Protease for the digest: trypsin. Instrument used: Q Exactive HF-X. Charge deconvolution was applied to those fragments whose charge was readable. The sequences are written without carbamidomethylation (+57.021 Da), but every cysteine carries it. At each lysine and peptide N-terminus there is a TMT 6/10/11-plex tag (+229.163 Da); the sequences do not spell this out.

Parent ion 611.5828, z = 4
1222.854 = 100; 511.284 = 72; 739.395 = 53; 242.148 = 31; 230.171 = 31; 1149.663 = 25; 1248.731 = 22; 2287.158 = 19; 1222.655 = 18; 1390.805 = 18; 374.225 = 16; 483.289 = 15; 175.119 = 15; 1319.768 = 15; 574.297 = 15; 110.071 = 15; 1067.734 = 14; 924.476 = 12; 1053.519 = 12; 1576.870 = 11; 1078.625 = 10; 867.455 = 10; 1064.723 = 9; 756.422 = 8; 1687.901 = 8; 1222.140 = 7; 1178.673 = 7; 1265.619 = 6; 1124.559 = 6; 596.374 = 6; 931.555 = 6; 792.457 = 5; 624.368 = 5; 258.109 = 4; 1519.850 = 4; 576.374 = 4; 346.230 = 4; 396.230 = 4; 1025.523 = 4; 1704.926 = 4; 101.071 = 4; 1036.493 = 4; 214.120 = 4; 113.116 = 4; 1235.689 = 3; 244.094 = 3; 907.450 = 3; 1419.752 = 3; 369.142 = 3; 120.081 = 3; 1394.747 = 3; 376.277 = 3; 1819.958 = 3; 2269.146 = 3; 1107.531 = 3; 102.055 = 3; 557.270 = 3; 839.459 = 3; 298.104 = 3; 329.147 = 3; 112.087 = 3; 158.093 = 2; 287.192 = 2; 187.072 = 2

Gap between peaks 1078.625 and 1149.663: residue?
Peak-to-peak difference 71.038; matches alanine (A), residue mass 71.037.

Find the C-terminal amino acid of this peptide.
Arginine [R].

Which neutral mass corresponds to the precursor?
First m/z − 1.00728, then × 4: 2442.302 Da.

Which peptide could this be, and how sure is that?
GSHLDQGEAAVAFKPTSNR
Probability: 99%
Competing matches: none found

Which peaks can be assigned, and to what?
- 175.12: y1
- 574.30: y5
- 931.56: y6
- 1078.63: y7
- 1149.66: y8
- 1248.73: y9
- 1319.77: y10
- 1390.81: y11
- 1519.85: y12
- 1576.87: y13
- 1704.93: y14
- 1819.96: y15
- 287.19: b1
- 374.23: b2
- 511.28: b3
- 624.37: b4
- 739.40: b5
- 867.46: b6
- 924.48: b7
- 1053.52: b8
- 1124.56: b9
- 158.09: y1-NH3
- 557.27: y5-NH3
- 1687.90: y14-NH3
- 907.45: b7-NH3
- 1036.49: b8-NH3
- 1107.53: b9-NH3
- 346.23: a2
- 483.29: a3
- 596.37: a4
- 839.46: a6
- 1025.52: a8
- 187.07: int GE
- 244.09: int DQ
- 258.11: int GEA
- 329.15: int GEAA
- 576.37: int AFK
- 101.07: imm(Q)
- 102.06: imm(E)
- 110.07: imm(H)
- 112.09: imm(R-NH3)
- 120.08: imm(F)
- 230.17: tag ion

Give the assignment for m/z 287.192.
The ion b1 gives the peak at m/z 287.192; it corresponds to the first residue (G), charge 1+.

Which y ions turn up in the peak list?
y1, y5, y6, y7, y8, y9, y10, y11, y12, y13, y14 and y15.

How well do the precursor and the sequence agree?
Theoretical m/z 611.5828; mass error 0.0 ppm.

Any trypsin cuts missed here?
Missed sites: 0.